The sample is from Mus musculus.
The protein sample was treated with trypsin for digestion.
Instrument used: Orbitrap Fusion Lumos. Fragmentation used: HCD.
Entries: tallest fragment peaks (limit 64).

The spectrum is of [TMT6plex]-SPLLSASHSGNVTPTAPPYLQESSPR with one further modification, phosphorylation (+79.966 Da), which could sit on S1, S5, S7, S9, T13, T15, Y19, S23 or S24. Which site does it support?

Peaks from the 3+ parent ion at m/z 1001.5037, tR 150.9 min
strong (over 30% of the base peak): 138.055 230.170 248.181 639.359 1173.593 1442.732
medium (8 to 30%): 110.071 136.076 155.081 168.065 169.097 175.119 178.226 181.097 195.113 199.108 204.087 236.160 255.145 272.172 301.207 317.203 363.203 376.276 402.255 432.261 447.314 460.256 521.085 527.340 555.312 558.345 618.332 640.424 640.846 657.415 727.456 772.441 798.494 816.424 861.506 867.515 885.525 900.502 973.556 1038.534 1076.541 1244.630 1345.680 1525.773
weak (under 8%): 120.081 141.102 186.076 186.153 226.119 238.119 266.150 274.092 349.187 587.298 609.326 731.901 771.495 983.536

Answer: T13 ([TMT6plex]-SPLLSASHSGNVT[Phospho]PTAPPYLQESSPR). Putting the modification on T13 matches y12 at 1345.680 and y13 at 1442.732; putting it on T15 does not. A modification at T13 accounts for b9++ at 555.312 and b11++ at 640.846, whereas one at S9 does not. Supporting ion data: b9++ at 555.312, b11++ at 640.846 and b7 at 885.525. Fit: T13, not S7.

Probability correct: 99%
Ions assigned:
Imm-H	110.07
Imm-Y	136.08
y1	175.12
intact tag	230.17
y2-NH3	255.15
APP internal	266.15
y2	272.17
b1	317.20
b3	527.34
b9++	555.31
y10++	587.30
b4	640.42
b11++	640.85
b5	727.46
b13-H3PO4++	731.90
b6	798.49
y7	816.42
b7-H2O	867.52
b7	885.53
y9	1076.54
y10	1173.59
y11	1244.63
y12	1345.68
y13	1442.73
y14-H3PO4	1525.77